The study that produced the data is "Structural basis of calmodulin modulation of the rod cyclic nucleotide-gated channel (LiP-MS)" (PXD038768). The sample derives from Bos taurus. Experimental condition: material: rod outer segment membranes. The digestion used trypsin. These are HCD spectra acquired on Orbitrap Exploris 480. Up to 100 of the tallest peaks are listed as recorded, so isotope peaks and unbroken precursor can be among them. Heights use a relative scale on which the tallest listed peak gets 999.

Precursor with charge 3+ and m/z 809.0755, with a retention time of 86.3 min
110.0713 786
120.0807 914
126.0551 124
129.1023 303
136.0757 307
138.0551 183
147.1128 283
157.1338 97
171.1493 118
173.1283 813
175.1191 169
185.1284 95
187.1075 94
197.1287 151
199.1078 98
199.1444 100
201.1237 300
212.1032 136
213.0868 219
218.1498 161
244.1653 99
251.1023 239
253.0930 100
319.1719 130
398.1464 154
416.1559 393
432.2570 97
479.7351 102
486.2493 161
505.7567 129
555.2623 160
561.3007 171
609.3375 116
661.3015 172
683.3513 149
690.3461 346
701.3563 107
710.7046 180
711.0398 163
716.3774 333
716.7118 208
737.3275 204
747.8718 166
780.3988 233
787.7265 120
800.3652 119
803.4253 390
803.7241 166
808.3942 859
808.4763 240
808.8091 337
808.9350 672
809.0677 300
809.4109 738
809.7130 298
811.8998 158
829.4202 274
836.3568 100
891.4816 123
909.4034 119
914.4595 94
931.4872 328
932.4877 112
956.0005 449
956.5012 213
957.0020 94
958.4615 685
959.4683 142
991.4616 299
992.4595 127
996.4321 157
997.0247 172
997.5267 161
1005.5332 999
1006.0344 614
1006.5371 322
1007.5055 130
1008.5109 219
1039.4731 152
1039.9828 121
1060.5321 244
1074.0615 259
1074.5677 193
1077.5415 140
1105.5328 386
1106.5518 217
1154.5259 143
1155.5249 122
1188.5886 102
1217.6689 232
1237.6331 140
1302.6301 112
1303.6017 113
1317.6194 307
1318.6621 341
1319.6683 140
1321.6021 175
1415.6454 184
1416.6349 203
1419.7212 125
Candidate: DYHVERPLLNQEQLEELGSR, confident, 99%
Formula: C104H165N31O36
Precursor error: +0.5 ppm
From protein: Solute carrier family 26 member 6 (SLC26A6, Q08DQ8)
Protein positions: 28-47
Measured neutral mass: 2424.205 Da
Annotation: 110.0713 (imm. H), 136.0757 (imm. Y), 175.1191 (y1+), 251.1023 (a2+), 319.1719 (y3+), 398.1464 (b3-H2O+), 416.1559 (b3+), 432.2570 (y4+), 505.7567 (b8++), 561.3007 (y5+), 683.3513 (b11++), 690.3461 (y6+), 716.3774 (y18+++), 716.7118 (y18+++ isotope), 747.8718 (b12++), 800.3652 (b6+), 803.4253 (y7+), 811.8998 (b13++), 891.4816 (y15++), 914.4595 (y8-NH3+), 931.4872 (y8+), 932.4877 (y8+ isotope), 956.0005 (y16++), 956.5012 (y16++ isotope), 957.0020 (y16++ 2nd isotope), 997.0247 (y17-NH3++), 997.5267 (y17-NH3++ isotope), 1005.5332 (y17++), 1006.0344 (y17++ isotope), 1006.5371 (y17++ 2nd isotope), 1060.5321 (y9+), 1074.0615 (y18++), 1074.5677 (y18++ isotope), 1106.5518 (b9-NH3+), 1188.5886 (y10+), 1237.6331 (b10+), 1302.6301 (y11+)